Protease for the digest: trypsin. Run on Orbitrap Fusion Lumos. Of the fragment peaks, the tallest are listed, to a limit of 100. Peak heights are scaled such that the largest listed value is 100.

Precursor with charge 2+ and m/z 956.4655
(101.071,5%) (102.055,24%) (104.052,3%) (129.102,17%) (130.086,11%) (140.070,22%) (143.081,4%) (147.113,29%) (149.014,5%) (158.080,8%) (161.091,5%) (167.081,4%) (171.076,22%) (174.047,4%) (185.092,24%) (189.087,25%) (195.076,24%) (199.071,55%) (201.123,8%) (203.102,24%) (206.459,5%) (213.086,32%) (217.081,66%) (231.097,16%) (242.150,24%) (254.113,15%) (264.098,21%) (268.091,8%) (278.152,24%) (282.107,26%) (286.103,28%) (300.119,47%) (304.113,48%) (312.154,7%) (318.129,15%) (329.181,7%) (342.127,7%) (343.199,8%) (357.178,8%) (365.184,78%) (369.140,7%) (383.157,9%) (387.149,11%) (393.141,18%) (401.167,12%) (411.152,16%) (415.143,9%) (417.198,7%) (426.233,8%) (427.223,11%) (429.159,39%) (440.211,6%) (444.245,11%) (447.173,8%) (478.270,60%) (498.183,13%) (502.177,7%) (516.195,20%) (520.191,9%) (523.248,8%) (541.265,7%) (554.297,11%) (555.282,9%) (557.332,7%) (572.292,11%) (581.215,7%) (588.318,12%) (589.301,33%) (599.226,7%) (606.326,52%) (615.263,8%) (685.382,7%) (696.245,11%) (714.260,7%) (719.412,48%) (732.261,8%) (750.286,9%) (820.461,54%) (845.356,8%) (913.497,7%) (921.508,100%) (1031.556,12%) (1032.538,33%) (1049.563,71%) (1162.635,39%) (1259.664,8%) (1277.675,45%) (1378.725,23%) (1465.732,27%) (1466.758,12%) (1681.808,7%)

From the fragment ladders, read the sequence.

The neutral mass is 1910.916 Da for the 2+ precursor at m/z 956.4655.

Here is the y series, read from the C-terminus and starting from water plus a proton (19.018):
y1 147.113: +128.095 = K
y2 278.152: +131.039 = M
y3 365.184: +87.032 = S
y4 478.270: +113.086 = L/I
y5 606.326: +128.056 = Q
y6 719.412: +113.086 = L/I
y7 820.461: +101.049 = T
y8 921.508: +101.047 = T
y9 1049.563: +128.055 = Q
y10 1162.635: +113.072 = L/I
y11 1277.675: +115.040 = D
y12 1378.725: +101.050 = T
Interval from the last y ion to the full peptide (MH+): 533.20 = a stretch of undetermined residues

Beginning at a proton (1.007), read the b ions from the N-terminus:
b2 231.097: +230.090 = a mass that would fit E + T, or M + V
b3 318.129: +87.032 = S
b4 447.173: +129.044 = E
b ion 750.286: +303.113 = a stretch of undetermined residues

b 447.173 plus y 1378.725 differs from the neutral mass plus two protons by 87.03 = S

Partial sequence: [230.090]SESTDLQTTLQLSMK. L is written for L/I.

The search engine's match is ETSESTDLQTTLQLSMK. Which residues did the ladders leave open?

230.090: ET, 230.090 by calculation
The peptide's calculated mass is 1910.914 Da.

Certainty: very strong
Fragment annotation: 147.113 [y1], 278.152 [y2], 365.184 [y3], 478.270 [y4], 606.326 [y5], 719.412 [y6], 820.461 [y7], 921.508 [y8], 1049.563 [y9], 1162.635 [y10], 1277.675 [y11], 1378.725 [y12], 1681.808 [y15], 231.097 [b2], 318.129 [b3], 447.173 [b4], 750.286 [b7], 129.102 [y1-H2O], 130.086 [y1-NH3], 588.318 [y5-H2O], 589.301 [y5-NH3], 1031.556 [y9-H2O], 1032.538 [y9-NH3], 1259.664 [y11-H2O], 213.086 [b2-H2O], 300.119 [b3-H2O], 429.159 [b4-H2O], 516.195 [b5-H2O], 732.261 [b7-H2O], 845.356 [b8-H2O], 102.055 [a1], 203.102 [a2], 161.091 [int TS-CO], 171.076 [int TS-H2O], 189.087 [int TS], 199.071 [int SE-H2O], 201.123 [int LS], 217.081 [int SE], 242.150 [int LQ], 286.103 [int SES-H2O], 304.113 [int SES], 329.181 [int QLS], 343.199 [int LQT], 357.178 [int DLQ], 417.198 [int STDL], 444.245 [int LQTT], 101.071 [imm. Q], 104.052 [imm. M]